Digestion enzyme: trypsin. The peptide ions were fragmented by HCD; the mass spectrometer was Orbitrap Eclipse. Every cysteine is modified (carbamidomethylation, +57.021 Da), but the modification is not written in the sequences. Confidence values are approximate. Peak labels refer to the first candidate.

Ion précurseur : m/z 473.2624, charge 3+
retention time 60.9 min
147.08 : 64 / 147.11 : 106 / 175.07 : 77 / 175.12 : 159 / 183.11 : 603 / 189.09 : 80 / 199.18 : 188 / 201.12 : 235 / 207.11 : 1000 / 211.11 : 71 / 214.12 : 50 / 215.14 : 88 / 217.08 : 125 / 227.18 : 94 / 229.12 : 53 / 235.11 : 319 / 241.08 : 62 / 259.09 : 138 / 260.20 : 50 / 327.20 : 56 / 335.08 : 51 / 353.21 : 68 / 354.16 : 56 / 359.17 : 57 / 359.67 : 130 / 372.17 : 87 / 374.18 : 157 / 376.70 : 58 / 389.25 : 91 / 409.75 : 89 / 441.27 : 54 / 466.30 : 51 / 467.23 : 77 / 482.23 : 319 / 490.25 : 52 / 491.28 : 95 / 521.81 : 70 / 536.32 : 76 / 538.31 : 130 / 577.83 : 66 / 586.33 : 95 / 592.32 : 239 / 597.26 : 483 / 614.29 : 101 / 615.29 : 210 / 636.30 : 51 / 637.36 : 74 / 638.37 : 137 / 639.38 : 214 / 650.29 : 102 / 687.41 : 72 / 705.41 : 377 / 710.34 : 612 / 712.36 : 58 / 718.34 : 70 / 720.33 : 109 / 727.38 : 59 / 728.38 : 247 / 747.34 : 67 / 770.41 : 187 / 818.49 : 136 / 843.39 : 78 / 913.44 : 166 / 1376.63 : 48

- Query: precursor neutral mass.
  Take the m/z, subtract 1.00728, multiply what remains by 3, and you get 1416.765 Da.

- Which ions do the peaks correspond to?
  147.11 y1, 491.28 y4, 592.32 y5, 705.41 y6, 353.21 y6^2, 818.49 y7, 409.75 y7^2, 466.30 y8^2, 229.12 b2, 687.41 y6-H2O, 521.81 y9-H2O^2, 586.33 y10-H2O^2, 211.11 b2-H2O, 201.12 a2

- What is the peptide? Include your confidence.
  * EVEELILTESKK, very high